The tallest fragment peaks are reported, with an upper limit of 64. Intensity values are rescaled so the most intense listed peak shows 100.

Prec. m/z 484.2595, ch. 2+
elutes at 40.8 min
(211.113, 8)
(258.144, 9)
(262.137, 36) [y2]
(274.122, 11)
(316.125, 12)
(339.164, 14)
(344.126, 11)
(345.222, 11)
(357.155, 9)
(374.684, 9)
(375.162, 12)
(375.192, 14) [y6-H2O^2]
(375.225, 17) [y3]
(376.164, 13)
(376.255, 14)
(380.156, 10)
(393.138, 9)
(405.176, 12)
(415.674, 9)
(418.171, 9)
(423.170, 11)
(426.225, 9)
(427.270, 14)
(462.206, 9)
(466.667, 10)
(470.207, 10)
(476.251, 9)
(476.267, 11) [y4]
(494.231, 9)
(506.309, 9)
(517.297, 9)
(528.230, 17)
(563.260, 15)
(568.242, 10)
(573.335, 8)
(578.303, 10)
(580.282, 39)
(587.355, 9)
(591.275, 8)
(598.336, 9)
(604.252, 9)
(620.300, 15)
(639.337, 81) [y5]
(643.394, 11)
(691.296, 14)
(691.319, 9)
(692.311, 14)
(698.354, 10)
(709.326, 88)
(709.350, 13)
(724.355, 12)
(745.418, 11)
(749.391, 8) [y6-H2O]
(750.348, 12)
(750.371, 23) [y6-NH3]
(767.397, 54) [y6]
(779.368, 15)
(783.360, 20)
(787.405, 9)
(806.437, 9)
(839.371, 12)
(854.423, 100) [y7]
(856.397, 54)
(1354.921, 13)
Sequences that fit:
1) LSQYTLDK [very strong]
Molecular formula: C43H70N10O15
Precursor mass error: +2.3 ppm
Matched intensity: 31%
Bond coverage: 6 of 7
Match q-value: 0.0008
From protein: Uncharacterized protein C1834.10c (SPAC1834.10c, Q9P7Q5)

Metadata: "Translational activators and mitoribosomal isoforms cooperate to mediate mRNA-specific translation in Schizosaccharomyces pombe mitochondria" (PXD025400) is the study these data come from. The sample was prepared from Schizosaccharomyces pombe 927. Proteins were proteolysed with trypsin. Note that the instrument was timsTOF Pro.